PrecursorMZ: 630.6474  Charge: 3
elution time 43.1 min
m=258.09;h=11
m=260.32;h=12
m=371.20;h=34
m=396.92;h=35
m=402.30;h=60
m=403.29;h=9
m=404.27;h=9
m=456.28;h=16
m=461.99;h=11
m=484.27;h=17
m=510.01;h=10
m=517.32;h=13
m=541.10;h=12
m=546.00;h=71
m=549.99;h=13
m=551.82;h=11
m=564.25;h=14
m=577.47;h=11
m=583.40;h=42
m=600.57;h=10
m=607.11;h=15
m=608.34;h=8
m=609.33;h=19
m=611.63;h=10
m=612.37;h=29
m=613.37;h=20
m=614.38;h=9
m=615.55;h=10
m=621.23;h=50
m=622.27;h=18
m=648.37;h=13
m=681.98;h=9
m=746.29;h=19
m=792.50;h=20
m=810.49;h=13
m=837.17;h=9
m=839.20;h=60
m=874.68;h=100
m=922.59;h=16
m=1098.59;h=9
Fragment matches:
874.68,y_15^2+
839.20,y_14^2+
583.40,y_15^3+
396.92,y_6^2+
792.50,y_6
746.29,y_12^2+
607.11,y_16^3+
564.25,y_4
549.99,b_11^2+
810.49,y_13^2+
1098.59,b_11
Peptide call: AAAGENRPDDTPMILYR
Confidence: 90%
Modifications: none | Elemental formula: C80H128N24O27S | Monoisotopic mass: 1888.9101 Da | Matched intensity: 39% | Cleavages seen: 7 of 16 | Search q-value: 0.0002 | Protein's organism: Acidithiobacillus caldus | Measured neutral mass: 1888.920 Da

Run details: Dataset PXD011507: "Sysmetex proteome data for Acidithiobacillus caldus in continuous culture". Sample organism: Acidithiobacillus caldus. Recorded for this sample: strain: DSM 8584; genome: GCF_000175575.2; setting: axenic continuous culture, 38 °C; medium: Mackintosh basal salt medium with 5 mM potassium tetrathionate, pH 2.0. Cleavage enzyme: trypsin. MS/MS on LTQ Orbitrap Elite, fragmentation by CID. Low-resolution MS/MS; allow 0.5 m/z on fragment masses.